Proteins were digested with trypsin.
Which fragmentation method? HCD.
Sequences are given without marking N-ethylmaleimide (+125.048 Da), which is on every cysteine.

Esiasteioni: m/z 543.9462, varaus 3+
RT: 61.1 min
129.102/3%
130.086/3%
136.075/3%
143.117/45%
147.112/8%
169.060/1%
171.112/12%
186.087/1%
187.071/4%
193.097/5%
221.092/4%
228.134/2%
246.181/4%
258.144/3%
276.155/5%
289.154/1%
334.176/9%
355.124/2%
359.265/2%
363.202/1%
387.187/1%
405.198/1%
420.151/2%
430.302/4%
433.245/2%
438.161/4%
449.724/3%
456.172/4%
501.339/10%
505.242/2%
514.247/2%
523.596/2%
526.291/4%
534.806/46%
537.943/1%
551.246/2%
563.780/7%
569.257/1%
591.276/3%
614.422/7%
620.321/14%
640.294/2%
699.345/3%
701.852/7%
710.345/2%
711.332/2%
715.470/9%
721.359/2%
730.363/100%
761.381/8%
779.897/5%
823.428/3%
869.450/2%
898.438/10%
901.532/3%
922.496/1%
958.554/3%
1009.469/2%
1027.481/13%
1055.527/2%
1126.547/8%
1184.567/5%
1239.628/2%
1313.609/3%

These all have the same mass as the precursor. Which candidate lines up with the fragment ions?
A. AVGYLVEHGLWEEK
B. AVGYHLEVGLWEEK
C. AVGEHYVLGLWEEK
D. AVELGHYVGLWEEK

AVGYLVEHGLWEEK, labeled A. Matched ions (b and y): 19 for A, 13 for B, 11 for C and 9 for D.

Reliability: very strong
Peak assignments: 147.112: y1; 276.155: y2; 405.198: y3; 591.276: y4; 761.381: y6; 898.438: y7; 449.724: y7++; 1027.481: y8; 514.247: y8++; 1126.547: y9; 563.780: y9++; 1239.628: y10; 620.321: y10++; 701.852: y11++; 730.363: y12++; 779.897: y13++; 171.112: b2; 228.134: b3; 869.450: b8; 129.102: y1-H2O; 130.086: y1-NH3; 258.144: y2-H2O; 387.187: y3-H2O; 1009.469: y8-H2O; 505.242: y8-H2O++; 721.359: y12-H2O++; 143.117: a2; 537.943: prec-H2O+++; 193.097: int. GY-CO; 221.092: int. GY; 334.176: int. GYL; 433.245: int. VGYL; 136.075: imm. Y